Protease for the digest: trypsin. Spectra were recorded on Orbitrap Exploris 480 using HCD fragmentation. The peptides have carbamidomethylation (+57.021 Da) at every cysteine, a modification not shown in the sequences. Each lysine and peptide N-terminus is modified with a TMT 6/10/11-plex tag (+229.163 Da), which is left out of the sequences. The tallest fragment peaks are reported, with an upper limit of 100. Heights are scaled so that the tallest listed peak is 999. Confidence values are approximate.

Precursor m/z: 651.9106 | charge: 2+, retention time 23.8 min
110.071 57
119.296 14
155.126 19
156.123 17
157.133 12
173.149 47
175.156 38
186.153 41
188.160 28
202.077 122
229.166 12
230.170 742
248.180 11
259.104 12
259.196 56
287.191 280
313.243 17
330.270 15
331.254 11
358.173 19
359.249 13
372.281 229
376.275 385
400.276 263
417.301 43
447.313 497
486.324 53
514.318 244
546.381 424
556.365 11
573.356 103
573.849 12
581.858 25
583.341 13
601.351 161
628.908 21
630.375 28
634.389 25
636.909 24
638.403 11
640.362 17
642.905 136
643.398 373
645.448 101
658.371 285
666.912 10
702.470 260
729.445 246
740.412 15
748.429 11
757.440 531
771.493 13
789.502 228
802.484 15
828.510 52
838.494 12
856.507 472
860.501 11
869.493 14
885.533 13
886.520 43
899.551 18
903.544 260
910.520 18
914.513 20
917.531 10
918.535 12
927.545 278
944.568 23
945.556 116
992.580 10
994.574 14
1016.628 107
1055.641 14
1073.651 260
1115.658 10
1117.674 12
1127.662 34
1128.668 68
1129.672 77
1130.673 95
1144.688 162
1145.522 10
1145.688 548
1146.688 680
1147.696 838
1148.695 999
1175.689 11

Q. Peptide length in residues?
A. Residue count: 9.

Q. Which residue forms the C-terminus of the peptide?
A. K = lysine.

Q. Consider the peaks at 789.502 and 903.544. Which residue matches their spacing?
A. The difference is 114.042, which corresponds to asparagine (N), residue mass 114.043.

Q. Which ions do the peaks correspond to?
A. y1 +K at 376.275; y2 +A at 447.313; y3 +V at 546.381; y4 +V at 645.448; y5 +G at 702.470; y6 +S at 789.502; y7 +N at 903.544; y8 +L at 1016.628; b1 +G at 287.191; b2 +L at 400.276; b3 +N at 514.318; b4 +S at 601.351; b5 +G at 658.371; b6 +V at 757.440; b7 +V at 856.507; b8 +A at 927.545; y1-NH3 at 359.249; y6-H2O at 771.493; y7-H2O at 885.533; y7-NH3 at 886.520; b4-H2O at 583.341; b5-H2O at 640.362; b6-NH3 at 740.412; b7-H2O at 838.494; b8-NH3 at 910.520; a1 at 259.196; a2 at 372.281; a3 at 486.324; a4 at 573.356; a5 at 630.375; a6 at 729.445; a7 at 828.510; a8 at 899.551; parent-H2O(2+) at 642.905; parent-NH3(2+) at 643.398; NSG internal at 259.104; NSGV internal at 358.173; intact tag at 230.170

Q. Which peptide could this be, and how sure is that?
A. GLNSGVVAK
Est. probability: 0.99

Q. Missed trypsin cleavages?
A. None.

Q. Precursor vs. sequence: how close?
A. The calculated m/z comes out at 651.9109, for an error of -0.5 ppm.

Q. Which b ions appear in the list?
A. b1, b2, b3, b4, b5, b6, b7 and b8.